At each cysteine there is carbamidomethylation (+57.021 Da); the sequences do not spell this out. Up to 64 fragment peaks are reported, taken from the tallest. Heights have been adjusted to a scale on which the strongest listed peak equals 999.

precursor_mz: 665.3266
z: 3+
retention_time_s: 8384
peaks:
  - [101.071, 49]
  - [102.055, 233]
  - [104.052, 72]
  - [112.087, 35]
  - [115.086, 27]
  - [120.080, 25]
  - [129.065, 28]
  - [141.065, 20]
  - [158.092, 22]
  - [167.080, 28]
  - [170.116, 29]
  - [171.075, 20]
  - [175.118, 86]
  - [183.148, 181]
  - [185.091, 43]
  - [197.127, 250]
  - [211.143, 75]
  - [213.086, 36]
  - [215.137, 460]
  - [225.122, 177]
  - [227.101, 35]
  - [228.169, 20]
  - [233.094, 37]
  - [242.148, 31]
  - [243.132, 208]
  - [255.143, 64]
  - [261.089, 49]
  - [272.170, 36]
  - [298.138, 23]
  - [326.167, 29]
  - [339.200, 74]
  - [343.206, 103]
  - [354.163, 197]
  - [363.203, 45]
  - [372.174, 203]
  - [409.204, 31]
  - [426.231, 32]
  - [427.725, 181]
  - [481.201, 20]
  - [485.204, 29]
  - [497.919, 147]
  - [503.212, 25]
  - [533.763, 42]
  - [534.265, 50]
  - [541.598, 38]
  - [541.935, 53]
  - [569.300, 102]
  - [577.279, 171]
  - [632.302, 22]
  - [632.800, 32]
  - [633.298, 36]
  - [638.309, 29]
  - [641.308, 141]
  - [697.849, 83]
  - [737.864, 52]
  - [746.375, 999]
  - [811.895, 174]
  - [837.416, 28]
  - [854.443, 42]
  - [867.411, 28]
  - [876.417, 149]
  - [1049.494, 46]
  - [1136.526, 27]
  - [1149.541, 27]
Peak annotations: 101.071 (Imm-Q); 102.055 (a1); 104.052 (Imm-M); 112.087 (Imm-R-17); 158.092 (y1-17); 167.080 (int. SP-18); 175.118 (y1); 183.148 (int. PL-28); 185.091 (int. SP); 211.143 (int. PL); 213.086 (int. PD); 215.137 (a2); 225.122 (b2-18); 227.101 (int. PE); 233.094 (int. EM-28); 242.148 (int. LQ); 243.132 (b2); 255.143 (y2-17); 261.089 (int. EM); 272.170 (y2); 298.138 (int. PEA); 339.200 (int. PLQ); 343.206 (y3); 354.163 (b3-18); 363.203 (y6^2); 372.174 (b3); 426.231 (int. PLQS); 427.725 (y7^2); 485.204 (b4-18); 503.212 (b4); 533.763 (y9^2); 534.265 (y9^2 isotope); 541.598 (y14^3); 541.935 (y14^3 isotope); 569.300 (y5); 577.279 (y10^2); 632.302 (y11-18^2); 632.800 (y11-17^2); 633.298 (y11-17^2 isotope); 638.309 (int. PLQSPD); 641.308 (y11^2); 697.849 (y12^2); 737.864 (y13-17^2); 746.375 (y13^2); 811.895 (y14^2); 837.416 (y7-17); 854.443 (y7); 867.411 (y15-18^2); 876.417 (y15^2); 1049.494 (y9-17); 1136.526 (y10-17)
Possible peptides: {"ELEMPLQSPDERPEAPR": 0.99}
PTMs: none
Chemical formula: C84H136N24O30S
Calculated mass: 1992.9575 Da
Mass error: +0.2 ppm
Share of listed intensity explained: 89%
Bond coverage: 13 of 16
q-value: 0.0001
Source protein: Prion-like-, putative (Bma-ketn-1, A0A4E9FQM8)
Order taken from the database: E1-L2, P9-D10, P13-E14

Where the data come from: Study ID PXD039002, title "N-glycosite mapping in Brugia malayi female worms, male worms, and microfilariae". Sampled organism(s): Brugia malayi. Sample details: material: whole worms; time: adult male; treatment: PNGase F deglycosylation in 18O water; extract: total tryptic peptides (no enrichment). Proteins were proteolysed with trypsin. Recorded on Q Exactive.